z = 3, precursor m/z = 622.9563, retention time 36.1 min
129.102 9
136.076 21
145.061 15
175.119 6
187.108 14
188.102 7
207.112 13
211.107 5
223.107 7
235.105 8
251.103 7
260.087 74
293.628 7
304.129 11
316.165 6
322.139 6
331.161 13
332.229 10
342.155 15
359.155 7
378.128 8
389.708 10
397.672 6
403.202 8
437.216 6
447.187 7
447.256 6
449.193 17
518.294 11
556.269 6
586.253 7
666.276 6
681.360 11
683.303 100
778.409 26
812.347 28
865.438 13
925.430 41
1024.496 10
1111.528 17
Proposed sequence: SGDVYSFSVLEPHGC(+57.02)GR - 99%
Modified residues: carbamidomethylation on C15; Molecular formula: C80H119N23O27S; Monoisotopic mass: 1865.8366 Da; Precursor mass error: +5.6 ppm; Backbone bonds with an ion: 11 of 16; Source protein: tRNA (guanine-N(7)-)-methyltransferase non-catalytic subunit WDR4 (WDR4, P57081); Residues: 123-139; Precursor neutral mass: 1865.847 Da; Order taken from the database: S1-G2, Y5-F7, G14-G16
Identified fragments:
136.08,imm(Y)
145.06,b2
175.12,y1
187.11,internal SV
223.11,internal YS-CO
251.10,internal YS
260.09,b3
293.63,y5++
304.13,internal SFS-H2O
322.14,internal SFS
331.16,a4
342.16,y6++
359.16,b4
397.67,y7-H2O++
449.19,y4
556.27,y10++
586.25,y5
666.28,y6-NH3
683.30,y6
812.35,y7
925.43,y8
1024.50,y9
1111.53,y10

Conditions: Organism: Homo sapiens. The sample: strain: HEK293T; material: cells; treatment: paclitaxel (mitotic arrest); time: mitosis; medium: DMEM with 10% fetal bovine serum; extract: anti-FLAG immunoprecipitation, in-gel digest. Proteolysis: trypsin. These are HCD spectra acquired on Q Exactive HF.